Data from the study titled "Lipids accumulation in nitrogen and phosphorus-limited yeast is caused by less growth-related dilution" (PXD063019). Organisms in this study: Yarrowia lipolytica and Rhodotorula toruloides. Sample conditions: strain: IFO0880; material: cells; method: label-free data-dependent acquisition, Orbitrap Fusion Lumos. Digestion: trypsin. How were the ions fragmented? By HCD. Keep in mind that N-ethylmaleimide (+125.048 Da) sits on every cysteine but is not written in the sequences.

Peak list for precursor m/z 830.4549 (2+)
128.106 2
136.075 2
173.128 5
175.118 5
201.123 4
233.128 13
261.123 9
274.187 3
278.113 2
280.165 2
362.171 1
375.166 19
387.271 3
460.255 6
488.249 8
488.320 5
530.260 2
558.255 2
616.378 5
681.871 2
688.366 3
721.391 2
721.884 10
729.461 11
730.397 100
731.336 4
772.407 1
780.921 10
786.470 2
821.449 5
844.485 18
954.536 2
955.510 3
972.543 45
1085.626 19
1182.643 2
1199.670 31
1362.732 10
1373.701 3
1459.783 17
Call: VTPYNIQDLQTLVR, 0.99
PTMs: none
Elemental formula: C74H122N20O23
Calculated monoisotopic mass: 1658.8992 Da
Precursor mass error: -2.4 ppm
Matched intensity: 96%
Ions assigned:
| m/z | ion |
|---|---|
| 175.118 | y1 |
| 274.187 | y2 |
| 387.271 | y3 |
| 488.320 | y4 |
| 616.378 | y5 |
| 729.461 | y6 |
| 844.485 | y7 |
| 972.543 | y8 |
| 1085.626 | y9 |
| 1199.670 | y10 |
| 1362.732 | y11 |
| 681.871 | y11(2+) |
| 1459.783 | y12 |
| 730.397 | y12(2+) |
| 780.921 | y13(2+) |
| 201.123 | b2 |
| 688.366 | b6 |
| 954.536 | y8-H2O |
| 955.510 | y8-NH3 |
| 1182.643 | y10-NH3 |
| 721.391 | y12-H2O(2+) |
| 721.884 | y12-NH3(2+) |
| 772.407 | y13-NH3(2+) |
| 280.165 | b3-H2O |
| 558.255 | b5-NH3 |
| 173.128 | a2 |
| 821.449 | parent-H2O(2+) |
| 233.128 | int(PY-CO) |
| 261.123 | int(PY) |
| 278.113 | int(YN) |
| 362.171 | int(TPY) |
| 375.166 | int(PYN) |
| 488.249 | int(PYNI) |
| 731.336 | int(PYNIQD) |
| 136.075 | imm Y |